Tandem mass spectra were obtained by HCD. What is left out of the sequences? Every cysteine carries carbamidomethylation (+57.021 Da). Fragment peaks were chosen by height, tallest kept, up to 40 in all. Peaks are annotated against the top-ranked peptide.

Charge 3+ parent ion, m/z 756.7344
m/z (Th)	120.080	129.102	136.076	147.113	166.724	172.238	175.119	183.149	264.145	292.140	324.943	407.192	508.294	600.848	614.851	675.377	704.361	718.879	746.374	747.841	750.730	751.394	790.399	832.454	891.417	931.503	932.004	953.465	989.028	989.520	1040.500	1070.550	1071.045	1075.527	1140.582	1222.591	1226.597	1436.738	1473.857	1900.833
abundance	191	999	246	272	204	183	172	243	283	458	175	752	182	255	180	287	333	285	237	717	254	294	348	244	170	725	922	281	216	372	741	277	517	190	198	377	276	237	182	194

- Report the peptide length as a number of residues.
  Number of residues: 20.

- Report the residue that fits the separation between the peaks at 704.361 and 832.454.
  Spacing 128.093 -> lysine (K), residue mass 128.095.

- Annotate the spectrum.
  imm. Y	136.076
y(1)	175.119
b(3)	407.192
b(11)(2+)	614.851
y(6)	675.377
b(6)	704.361
y(13)(2+)	718.879
parent-H2O(3+)	750.730
y(7)	790.399
b(7)	832.454
y(17)(2+)	931.503
y(17)(2+) 13C	932.004
y(8)	953.465
y(9)	1040.500
y(19)(2+)	1070.550
y(19)(2+) 13C	1071.045
y(11)	1226.597
y(13)	1436.738

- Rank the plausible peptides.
    KYDPSLKPLSVSYDQATSLR (secure)

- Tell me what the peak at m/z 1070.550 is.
  The peak at m/z 1070.550 is the ion y(19)(2+), which here means the last 19 residues (YDPSLKPLSVSYDQATSLR), charge 2+.

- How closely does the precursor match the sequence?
  Referenced to the computed m/z of 756.7339, the error is +0.7 ppm.